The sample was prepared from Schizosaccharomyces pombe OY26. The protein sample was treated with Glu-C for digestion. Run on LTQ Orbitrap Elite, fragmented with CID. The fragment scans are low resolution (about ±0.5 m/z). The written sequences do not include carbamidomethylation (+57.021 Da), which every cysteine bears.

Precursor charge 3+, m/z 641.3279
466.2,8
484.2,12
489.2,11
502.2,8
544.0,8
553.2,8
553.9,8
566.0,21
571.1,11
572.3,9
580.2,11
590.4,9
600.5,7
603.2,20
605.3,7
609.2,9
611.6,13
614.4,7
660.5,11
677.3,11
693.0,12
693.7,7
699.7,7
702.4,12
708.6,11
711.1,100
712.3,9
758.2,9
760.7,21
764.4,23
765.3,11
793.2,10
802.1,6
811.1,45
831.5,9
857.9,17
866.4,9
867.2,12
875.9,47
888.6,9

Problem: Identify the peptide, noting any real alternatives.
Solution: ATETVTDVGKGVSSTVKNE [99%]

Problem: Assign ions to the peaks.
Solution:
m/z 484.2: b5-H2O
m/z 489.2: y4
m/z 502.2: b5
m/z 553.2: y11 2+
m/z 580.2: b12 2+
m/z 603.2: b6 or y12 2+
m/z 614.4: b13-H2O 2+
m/z 660.5: y13 2+
m/z 677.3: y6
m/z 711.1: y14 2+
m/z 764.4: y7
m/z 765.3: y7 isotope
m/z 802.1: y16-H2O 2+
m/z 811.1: y16 2+
m/z 875.9: y17 2+

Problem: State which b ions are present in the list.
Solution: b5 and b12.